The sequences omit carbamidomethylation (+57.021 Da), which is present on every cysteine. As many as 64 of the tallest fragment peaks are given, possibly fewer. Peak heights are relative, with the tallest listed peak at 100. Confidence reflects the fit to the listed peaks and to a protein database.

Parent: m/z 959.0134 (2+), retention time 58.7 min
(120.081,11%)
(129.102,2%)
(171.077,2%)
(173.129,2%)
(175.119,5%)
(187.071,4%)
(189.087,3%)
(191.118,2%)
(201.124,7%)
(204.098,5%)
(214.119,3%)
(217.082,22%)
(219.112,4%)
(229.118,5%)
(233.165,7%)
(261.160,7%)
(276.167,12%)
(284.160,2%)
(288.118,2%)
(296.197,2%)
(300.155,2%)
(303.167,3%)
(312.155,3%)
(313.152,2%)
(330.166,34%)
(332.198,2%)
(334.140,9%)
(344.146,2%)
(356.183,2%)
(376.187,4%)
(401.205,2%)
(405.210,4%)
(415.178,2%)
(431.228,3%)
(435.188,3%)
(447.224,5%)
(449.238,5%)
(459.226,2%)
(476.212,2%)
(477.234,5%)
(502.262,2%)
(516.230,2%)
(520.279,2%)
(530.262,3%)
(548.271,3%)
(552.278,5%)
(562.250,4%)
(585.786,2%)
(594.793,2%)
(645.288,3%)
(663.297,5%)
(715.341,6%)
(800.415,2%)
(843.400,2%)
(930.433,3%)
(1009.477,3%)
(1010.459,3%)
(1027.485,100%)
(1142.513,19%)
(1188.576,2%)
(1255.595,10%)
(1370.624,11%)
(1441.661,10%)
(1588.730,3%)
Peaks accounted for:
204.10 → y2+ +NA
303.17 → y3+ +V
800.42 → b7+
1188.58 → b11+
594.79 → b11++
187.07 → y2-NH3+
585.79 → b11-H2O++
Proposed sequence: DKEIQSVASETLISIVNA
Probability: 0.60
Alternatives: -

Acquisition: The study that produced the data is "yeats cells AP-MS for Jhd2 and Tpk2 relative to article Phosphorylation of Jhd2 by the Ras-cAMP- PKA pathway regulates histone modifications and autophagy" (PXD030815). The specimen is from Saccharomyces cerevisiae. Experimental condition: material: affinity-purified protein complexes from cell lysate; medium: YPD rich medium; time: grown to OD600 1.0; extract: anti-FLAG or IgG bead affinity purification, on-bead trypsin digest. The protease here was trypsin. Fragmentation was carried out by HCD, with Q Exactive HF as the instrument.